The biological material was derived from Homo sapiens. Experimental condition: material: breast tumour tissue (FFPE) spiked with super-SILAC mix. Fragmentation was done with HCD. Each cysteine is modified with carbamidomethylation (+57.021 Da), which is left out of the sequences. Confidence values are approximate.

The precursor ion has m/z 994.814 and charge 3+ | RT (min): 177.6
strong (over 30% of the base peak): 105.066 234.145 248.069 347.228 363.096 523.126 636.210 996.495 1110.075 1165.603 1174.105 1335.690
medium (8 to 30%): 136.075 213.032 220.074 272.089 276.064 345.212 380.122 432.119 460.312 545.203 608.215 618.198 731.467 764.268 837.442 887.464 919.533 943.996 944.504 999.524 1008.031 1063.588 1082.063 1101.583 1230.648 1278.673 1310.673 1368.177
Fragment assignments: y23²⁺ at 1110.075 | b2 at 248.069 | y2 at 234.145 | y15 at 1335.690 | b3 at 363.096 | b4 at 523.126 | y24²⁺ at 1174.105 | b5 at 636.210 | y3 at 347.228 | y27²⁺ at 1368.177 | y25²⁺ at 1230.648 | b6 at 764.268 | int(CD) at 276.064 | y11 at 1063.588 | y19²⁺ at 887.464 | y20²⁺ M+1 at 944.504 | y26²⁺ at 1310.673 | y4 at 460.312 | a5 at 608.215 | y21²⁺ at 1008.031 | a2 at 220.074 | y21-NH3²⁺ at 999.524 | y9 at 919.533 | y7 at 731.467 | y14 at 1278.673 | y20²⁺ at 943.996 | b5-H2O at 618.198
First choice: SCDCLQGFQLTHSLGGGTGSGMGTLLISK [possible]; alternatively SCDCLQGFQLTHSLGGGTGSGMGTLLLSK [possible]
I/L variants: identical fragment masses.